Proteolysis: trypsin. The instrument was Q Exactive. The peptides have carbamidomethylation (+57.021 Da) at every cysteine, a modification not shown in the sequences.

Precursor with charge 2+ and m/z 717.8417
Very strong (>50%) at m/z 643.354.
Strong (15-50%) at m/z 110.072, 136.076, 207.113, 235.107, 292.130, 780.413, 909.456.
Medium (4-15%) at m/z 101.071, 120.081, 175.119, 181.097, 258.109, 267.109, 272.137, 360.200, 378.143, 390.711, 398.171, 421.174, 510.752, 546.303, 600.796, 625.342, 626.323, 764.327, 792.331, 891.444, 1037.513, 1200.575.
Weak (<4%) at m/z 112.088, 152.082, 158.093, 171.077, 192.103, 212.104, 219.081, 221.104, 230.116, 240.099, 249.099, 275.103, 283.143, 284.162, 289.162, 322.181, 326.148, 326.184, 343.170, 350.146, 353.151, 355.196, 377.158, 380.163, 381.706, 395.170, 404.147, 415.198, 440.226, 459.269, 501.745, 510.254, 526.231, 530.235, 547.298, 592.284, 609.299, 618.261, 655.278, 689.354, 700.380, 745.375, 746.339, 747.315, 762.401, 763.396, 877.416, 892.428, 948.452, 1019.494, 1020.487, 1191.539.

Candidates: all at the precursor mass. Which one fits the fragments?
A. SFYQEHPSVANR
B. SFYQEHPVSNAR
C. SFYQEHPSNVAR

SFYQEHPSVANR (A). The b and y ion matches total 18 for A, 16 for B and 16 for C.

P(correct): 99%
Fragment assignments:
* 101.071 = immonium Q
* 110.072 = immonium H
* 112.088 = immonium R-17
* 120.081 = immonium F
* 136.076 = immonium Y
* 158.093 = y1-17
* 175.119 = y1
* 207.113 = a2
* 230.116 = QE-28 internal
* 235.107 = b2
* 240.099 = QE-18 internal
* 249.099 = EH-18 internal
* 258.109 = QE internal
* 267.109 = EH internal
* 272.137 = y2-17
* 284.162 = PSV internal
* 289.162 = y2
* 292.130 = YQ internal
* 322.181 = y6^2
* 343.170 = y3-17
* 355.196 = PSVA internal
* 360.200 = y3
* 377.158 = QEH-18 internal
* 380.163 = b3-18
* 381.706 = y7-18^2
* 390.711 = y7^2
* 395.170 = QEH internal
* 398.171 = b3
* 421.174 = YQE internal
* 459.269 = y4
* 510.254 = y9-18^2
* 510.752 = y9-17^2
* 526.231 = b4
* 546.303 = y5
* 592.284 = y10-17^2
* 600.796 = y10^2
* 625.342 = y6-18
* 626.323 = y6-17
* 643.354 = y6
* 655.278 = b5
* 762.401 = y7-18
* 763.396 = y7-17
* 780.413 = y7
* 792.331 = b6
* 891.444 = y8-18
* 892.428 = y8-17
* 909.456 = y8
* 1019.494 = y9-18
* 1020.487 = y9-17
* 1037.513 = y9
* 1200.575 = y10